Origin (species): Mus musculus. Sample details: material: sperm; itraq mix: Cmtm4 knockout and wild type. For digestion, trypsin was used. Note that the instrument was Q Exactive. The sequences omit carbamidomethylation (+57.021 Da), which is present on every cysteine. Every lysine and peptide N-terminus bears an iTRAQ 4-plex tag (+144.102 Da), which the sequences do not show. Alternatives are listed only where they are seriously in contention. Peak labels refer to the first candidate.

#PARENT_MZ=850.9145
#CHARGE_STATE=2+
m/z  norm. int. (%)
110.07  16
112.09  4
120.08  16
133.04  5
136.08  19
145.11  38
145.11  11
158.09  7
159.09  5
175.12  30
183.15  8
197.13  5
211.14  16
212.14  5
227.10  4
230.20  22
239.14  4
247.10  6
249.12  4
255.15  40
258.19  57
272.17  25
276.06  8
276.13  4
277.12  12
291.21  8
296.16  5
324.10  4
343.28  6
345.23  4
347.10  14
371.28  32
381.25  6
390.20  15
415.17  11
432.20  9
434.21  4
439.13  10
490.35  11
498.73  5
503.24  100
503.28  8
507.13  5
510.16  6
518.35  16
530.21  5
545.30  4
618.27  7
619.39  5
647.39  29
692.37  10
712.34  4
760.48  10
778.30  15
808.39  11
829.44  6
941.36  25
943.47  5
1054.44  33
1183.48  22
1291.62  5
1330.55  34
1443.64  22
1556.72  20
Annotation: 112.09 -> immonium R-NH3; 120.08 -> immonium F; 133.04 -> immonium C(cam); 136.08 -> immonium Y; 145.11 -> whole tag; 158.09 -> y1-NH3; 175.12 -> y1; 230.20 -> a1; 249.12 -> internal FE-CO; 255.15 -> y2-NH3; 258.19 -> b1; 272.17 -> y2; 276.06 -> internal CD; 277.12 -> internal FE; 324.10 -> internal YC; 343.28 -> a2; 347.10 -> internal CDA; 371.28 -> b2; 390.20 -> internal IFE; 415.17 -> y3-NH3; 432.20 -> y3; 439.13 -> internal YCD; 490.35 -> a3; 503.24 -> y4; 503.28 -> internal IFEL; 507.13 -> internal CDAC; 510.16 -> internal YCDA; 518.35 -> b3; 618.27 -> y5; 619.39 -> a4; 647.39 -> b4; 760.48 -> b5; 778.30 -> y6; 941.36 -> y7; 1054.44 -> y8; 1183.48 -> y9; 1330.55 -> y10; 1443.64 -> y11
Peptide matches: {"LIFELYCDACPR": "99%"}
PTMs: only the fixed ones; Chemical formula: C73[13C]3H117N18[15N]O21S2; Bond coverage: 11 of 11; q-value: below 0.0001; Protein match: Probable inactive peptidyl-prolyl cis-trans isomerase-like 6 (Ppil6, Q9D6D8); Location: 160-171; Organism: Mus musculus